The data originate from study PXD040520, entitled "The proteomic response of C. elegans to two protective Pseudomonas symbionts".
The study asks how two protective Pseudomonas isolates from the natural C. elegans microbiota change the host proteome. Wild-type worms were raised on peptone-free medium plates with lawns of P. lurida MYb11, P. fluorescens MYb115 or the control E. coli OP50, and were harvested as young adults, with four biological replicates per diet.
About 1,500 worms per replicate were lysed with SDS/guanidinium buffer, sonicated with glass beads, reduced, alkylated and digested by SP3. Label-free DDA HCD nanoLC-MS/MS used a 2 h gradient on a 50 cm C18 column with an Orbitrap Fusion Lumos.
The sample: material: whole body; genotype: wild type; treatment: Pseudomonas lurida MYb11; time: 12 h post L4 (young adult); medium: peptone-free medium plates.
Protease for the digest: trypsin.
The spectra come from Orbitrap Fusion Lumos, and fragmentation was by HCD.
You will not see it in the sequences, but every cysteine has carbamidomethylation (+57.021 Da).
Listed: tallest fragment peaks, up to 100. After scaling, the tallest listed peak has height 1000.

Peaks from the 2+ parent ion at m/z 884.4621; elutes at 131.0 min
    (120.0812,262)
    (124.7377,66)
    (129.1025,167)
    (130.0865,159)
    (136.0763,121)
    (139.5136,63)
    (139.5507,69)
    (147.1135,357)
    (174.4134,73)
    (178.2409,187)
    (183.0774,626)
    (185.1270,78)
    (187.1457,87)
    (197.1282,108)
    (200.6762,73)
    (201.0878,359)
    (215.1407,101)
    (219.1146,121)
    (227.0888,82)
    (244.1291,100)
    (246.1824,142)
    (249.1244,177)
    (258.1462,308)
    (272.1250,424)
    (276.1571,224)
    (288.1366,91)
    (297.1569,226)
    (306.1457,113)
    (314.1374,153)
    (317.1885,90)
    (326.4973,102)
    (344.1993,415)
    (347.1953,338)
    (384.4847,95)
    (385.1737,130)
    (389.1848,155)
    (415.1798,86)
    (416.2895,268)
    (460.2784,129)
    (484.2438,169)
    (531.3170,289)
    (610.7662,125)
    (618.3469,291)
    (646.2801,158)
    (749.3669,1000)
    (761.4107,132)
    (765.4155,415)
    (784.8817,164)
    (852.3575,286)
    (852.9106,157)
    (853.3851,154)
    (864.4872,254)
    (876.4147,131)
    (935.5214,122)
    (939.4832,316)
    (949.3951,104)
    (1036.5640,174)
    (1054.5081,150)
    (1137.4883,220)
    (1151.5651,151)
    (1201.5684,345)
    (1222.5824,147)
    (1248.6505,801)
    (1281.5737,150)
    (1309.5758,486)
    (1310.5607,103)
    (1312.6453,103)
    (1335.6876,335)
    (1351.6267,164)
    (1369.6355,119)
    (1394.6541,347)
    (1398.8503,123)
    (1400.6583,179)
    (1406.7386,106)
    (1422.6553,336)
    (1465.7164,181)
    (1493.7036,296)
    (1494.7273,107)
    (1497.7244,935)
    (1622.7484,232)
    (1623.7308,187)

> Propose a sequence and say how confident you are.
LTFASPDTAVFSN[Deamidated]AVVK, probability 0.99

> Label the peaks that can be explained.
120.0812 F immonium
129.1025 y1-H2O
130.0865 y1-NH3
147.1135 y1
187.1457 a2
197.1282 b2-H2O
215.1407 b2
246.1824 y2
288.1366 int. FAS-H2O
306.1457 int. FAS
314.1374 int. PDT
344.1993 b3-H2O
385.1737 int. PDTA
416.2895 y4
484.2438 int. PDTAV
531.3170 y5
618.3469 y6
765.4155 y7
864.4872 y8
935.5214 y9
1036.5640 y10
1248.6505 y12
1335.6876 y13
1406.7386 y14